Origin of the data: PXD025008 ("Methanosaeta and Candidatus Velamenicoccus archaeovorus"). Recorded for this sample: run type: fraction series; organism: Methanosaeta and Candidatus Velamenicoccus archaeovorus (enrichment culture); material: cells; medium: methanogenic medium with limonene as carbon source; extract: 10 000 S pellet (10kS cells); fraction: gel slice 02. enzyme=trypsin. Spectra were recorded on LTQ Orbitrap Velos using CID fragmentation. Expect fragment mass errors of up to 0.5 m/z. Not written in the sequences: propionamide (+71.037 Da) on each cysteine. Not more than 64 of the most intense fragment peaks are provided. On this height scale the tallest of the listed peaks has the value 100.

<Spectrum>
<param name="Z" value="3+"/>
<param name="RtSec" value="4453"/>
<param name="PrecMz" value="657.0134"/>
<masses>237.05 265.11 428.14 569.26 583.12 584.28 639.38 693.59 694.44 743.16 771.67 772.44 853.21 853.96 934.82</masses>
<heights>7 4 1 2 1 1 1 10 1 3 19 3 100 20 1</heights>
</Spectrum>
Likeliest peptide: TYYGVGAALVEDILNKDK, probability 90%
Mods: none
Elemental formula: C89H141N21O29
Calculated mass: 1968.0204 Da
Error: -1.0 ppm
Backbone bonds with an ion: 5 of 17
Residues whose order the peaks leave open: T1-Y2, G6-K16, D17-K18
Fragment ions: 237.05 [a2]; 265.11 [b2]; 428.14 [b3]; 569.26 [y16(3+)]; 693.59 [y13(2+)]; 743.16 [y14(2+)]; 771.67 [y15(2+)]; 853.21 [y16(2+)]; 853.96 [b16(2+)]